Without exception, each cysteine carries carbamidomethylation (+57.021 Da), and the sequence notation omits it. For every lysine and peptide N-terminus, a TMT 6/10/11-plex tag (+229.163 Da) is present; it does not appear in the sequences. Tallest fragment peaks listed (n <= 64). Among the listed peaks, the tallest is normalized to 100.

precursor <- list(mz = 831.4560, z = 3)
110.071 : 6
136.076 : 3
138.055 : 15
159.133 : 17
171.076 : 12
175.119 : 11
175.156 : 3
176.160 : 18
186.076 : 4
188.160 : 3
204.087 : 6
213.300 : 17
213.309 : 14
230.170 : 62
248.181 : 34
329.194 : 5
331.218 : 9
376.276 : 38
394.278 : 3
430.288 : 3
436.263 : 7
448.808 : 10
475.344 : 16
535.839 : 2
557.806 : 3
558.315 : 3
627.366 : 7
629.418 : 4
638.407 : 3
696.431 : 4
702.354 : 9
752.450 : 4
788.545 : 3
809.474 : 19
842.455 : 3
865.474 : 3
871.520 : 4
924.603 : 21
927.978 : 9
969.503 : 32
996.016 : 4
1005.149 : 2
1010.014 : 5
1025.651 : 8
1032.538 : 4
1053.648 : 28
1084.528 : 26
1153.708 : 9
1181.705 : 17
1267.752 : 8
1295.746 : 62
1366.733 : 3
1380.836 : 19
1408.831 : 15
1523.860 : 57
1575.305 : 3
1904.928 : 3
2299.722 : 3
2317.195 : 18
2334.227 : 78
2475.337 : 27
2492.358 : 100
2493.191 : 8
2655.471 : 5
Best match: TVKHEQNIDCGGGYVK (confident, 99%)
Mods: only the fixed ones
Intensity explained: 60%
Backbone bonds with an ion: 14 of 15
Species: Homo sapiens
Precursor neutral mass: 2491.346 Da
Peptide ends: one end was not made by the enzyme
Residues the ladder does not order: none
Fragment matches: precursor 2492.36, tag ion 230.17, b7 1295.75, b9 1523.86, y1 376.28, y7 969.50, b5 1053.65, y8 1084.53, b4 924.60, y6 809.47, a8 1380.84, b6 1181.71, y2 475.34, b8 1408.83, a6 1153.71, b1 331.22, b13 2+ 927.98, a7 1267.75, a5 1025.65, Imm-H 110.07, y5 752.45, b2 430.29, b10 2+ 842.46, y3 638.41, b3 2+ 394.28, Imm-Y 136.08

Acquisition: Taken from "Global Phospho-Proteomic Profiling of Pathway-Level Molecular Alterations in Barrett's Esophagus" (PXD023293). The sample analysed here came from Homo sapiens. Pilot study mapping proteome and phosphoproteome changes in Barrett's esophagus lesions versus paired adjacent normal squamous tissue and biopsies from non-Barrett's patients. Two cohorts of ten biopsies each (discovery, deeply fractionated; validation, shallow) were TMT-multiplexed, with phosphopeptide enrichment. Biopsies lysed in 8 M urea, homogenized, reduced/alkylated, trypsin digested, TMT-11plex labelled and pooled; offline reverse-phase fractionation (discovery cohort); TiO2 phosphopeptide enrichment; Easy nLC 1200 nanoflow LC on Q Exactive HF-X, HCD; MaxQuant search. The sample: material: esophageal biopsy; multiplexed: Barrett's esophagus, paired adjacent normal and non-Barrett's control biopsies. Digestion protease: trypsin. These spectra were measured on Q Exactive HF-X. Where isotope peaks gave a fragment's charge, it was converted to its singly charged m/z.